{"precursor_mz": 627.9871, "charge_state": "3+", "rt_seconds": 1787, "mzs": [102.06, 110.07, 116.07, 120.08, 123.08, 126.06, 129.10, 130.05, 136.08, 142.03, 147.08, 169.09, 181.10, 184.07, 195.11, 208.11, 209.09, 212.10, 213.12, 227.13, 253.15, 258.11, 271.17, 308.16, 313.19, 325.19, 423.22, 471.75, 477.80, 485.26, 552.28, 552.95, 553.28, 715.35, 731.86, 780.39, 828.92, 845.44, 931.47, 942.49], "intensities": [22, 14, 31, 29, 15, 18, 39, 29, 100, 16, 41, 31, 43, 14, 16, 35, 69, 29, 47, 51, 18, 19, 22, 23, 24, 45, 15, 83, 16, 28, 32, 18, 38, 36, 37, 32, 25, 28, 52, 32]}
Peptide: QPPPPPYYPPEDKKTQ
Confidence: strong
Other contenders: nothing close
Mods: none
Theoretical neutral mass: 1880.9309 Da
Share of listed intensity explained: 52%
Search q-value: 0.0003
Source protein: WW domain-binding protein 2 (Wbp2, P97765)
Measured neutral mass: 1880.939 Da
Residues the ladder does not order: Q1-P2, P5-Y7, P10-T15
Fragment annotation: {"147.08": "y1+", "845.44": "y7+", "423.22": "y7++", "942.49": "y8+", "471.75": "y8++", "553.28": "y9++", "731.86": "y12++", "780.39": "y13++", "828.92": "y14++", "552.95": "y14+++", "130.05": "y1-NH3+", "208.11": "b2-H2O+", "209.09": "b2-NH3+", "195.11": "int(PP)", "552.28": "int(PPPPY)", "715.35": "int(PPPPYY)", "102.06": "imm E", "136.08": "imm Y"}

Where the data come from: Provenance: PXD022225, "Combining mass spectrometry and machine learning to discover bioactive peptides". The sample was prepared from Mus musculus. Conditions of this sample: material: brain; strain: C57BL/KS; genotype: Lepr db/+; health: lean control; time: age 15 weeks. Protease treatment was omitted before the peptides were measured. Spectra were acquired by HCD fragmentation.